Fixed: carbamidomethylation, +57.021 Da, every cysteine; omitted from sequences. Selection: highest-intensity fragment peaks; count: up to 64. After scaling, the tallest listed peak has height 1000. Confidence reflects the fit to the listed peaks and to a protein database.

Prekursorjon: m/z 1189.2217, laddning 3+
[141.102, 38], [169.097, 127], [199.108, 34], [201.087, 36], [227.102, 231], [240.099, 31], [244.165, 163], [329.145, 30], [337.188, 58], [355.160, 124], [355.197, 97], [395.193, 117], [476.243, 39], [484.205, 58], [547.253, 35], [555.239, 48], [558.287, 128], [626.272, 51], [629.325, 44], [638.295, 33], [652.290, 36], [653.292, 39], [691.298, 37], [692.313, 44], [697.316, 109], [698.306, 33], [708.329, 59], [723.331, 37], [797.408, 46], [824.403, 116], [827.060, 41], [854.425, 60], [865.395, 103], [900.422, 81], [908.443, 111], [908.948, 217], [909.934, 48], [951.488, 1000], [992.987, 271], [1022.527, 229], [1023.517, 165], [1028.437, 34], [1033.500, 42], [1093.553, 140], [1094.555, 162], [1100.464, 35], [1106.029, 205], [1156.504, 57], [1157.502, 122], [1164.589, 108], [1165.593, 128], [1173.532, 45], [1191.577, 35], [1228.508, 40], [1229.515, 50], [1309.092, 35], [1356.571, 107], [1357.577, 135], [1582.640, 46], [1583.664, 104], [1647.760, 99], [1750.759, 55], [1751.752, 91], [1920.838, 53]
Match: AEPEKSEGAAEEQPEPAPAPEQEAAAPGPAAGGEAPK
Conf.: probable
Could also be: none
Mass error: -1.7 ppm
Cleavages seen: 13 of 36
Neutral mass: 3564.643 Da
Assigned peaks: 951.488 y11, 1022.527 y12, 908.948 y20++ iso1, 244.165 y2, 1094.555 y13 iso1, 1093.553 y13, 1357.577 b13 iso1, 1165.593 y14 iso1, 558.287 y6, 355.160 int(EQP), 395.193 int(PEPA), 824.403 y18++, 908.443 y20++, 1164.589 y14, 1356.571 b13, 355.197 int(PEK), 1751.752 b17 iso1, 854.425 y10, 484.205 int(EEQP), 337.188 int(PAPA), 1750.759 b17, 626.272 int(PEQEAA), 555.239 int(PEQEA), 797.408 y9, 629.325 y7, 476.243 y11++, 652.290 int(PAPEQE), 201.087 b2, 329.145 int(QEA)

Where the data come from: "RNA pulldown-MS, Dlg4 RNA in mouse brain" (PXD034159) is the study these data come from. Sample species: Mus musculus. Sample details: material: brain lysate; extract: RNA pulldown eluate (biotin elution). Protease: trypsin. Instrument = Q Exactive HF.